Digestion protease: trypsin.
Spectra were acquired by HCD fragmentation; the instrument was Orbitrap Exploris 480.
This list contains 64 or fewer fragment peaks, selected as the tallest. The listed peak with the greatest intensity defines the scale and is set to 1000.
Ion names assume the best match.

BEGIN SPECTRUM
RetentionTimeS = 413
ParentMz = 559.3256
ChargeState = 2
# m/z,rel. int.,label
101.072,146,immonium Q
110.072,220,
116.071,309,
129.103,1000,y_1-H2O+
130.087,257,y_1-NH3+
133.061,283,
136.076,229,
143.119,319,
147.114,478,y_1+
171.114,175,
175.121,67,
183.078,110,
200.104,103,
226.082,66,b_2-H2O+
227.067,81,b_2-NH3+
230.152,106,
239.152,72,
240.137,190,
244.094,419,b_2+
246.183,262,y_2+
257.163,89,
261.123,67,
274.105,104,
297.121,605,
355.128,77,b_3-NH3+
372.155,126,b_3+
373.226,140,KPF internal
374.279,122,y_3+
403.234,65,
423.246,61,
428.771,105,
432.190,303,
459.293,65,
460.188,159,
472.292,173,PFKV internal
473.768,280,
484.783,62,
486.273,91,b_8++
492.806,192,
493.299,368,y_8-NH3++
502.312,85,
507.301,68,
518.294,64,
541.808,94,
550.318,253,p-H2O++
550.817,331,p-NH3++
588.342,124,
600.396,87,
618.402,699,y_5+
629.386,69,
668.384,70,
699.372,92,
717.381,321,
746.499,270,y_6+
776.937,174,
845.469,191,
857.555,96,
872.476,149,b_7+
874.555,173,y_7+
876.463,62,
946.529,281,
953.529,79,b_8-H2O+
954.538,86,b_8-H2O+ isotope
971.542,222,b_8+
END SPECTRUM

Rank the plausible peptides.
1. DQQKPFKVK: very strong